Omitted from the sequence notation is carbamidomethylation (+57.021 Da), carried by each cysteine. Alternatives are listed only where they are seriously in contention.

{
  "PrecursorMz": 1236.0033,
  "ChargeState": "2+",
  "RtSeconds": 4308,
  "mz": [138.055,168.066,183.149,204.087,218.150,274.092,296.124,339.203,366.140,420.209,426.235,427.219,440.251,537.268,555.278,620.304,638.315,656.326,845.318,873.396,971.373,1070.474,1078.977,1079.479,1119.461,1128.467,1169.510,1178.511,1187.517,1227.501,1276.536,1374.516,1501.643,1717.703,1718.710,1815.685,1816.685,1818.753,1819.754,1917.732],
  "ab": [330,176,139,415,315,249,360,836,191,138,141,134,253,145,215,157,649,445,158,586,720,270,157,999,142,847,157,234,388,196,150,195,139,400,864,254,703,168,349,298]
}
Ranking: {"ESPLQTPTEDGSEEPGSET[+79.9663]SDAK": "low", "ESPLQTPTEDGSEEPGS[+79.9663]ETSDAK": "low"}
The fragments leave the site open.
From protein: Microtubule-associated protein tau (MAPT, P10636); Position in protein: 45-67
Peak annotations (top candidate): 218.15 = y2; 296.12 = b3-H2O; 339.20 = PLQ internal; 420.21 = y4; 426.24 = SPLQ internal; 427.22 = b4; 440.25 = PLQT internal; 537.27 = b5-H2O; 555.28 = b5; 638.32 = b6-H2O; 656.33 = b6; 873.40 = y9-H3PO4; 971.37 = y9; 1078.98 = y21-H3PO4^2; 1119.46 = y21-NH3^2; 1227.50 = prec-NH3^2; 1717.70 = y17-H3PO4; 1815.69 = y17; 1818.75 = y18-H3PO4; 1819.75 = y18-H3PO4 13C

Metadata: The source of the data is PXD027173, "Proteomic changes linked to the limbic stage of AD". Sample species: Homo sapiens. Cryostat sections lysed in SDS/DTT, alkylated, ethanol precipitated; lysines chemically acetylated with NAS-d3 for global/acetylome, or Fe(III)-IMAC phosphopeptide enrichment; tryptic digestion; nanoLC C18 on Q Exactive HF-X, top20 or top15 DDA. Sample conditions: material: brain tissue, entorhinal cortex; clinical group: Alzheimer's disease (Braak stage III-IV); extract: Fe(III)-IMAC phosphopeptide enrichment. The protein sample was treated with trypsin for digestion. MS2 fragmentation method: HCD.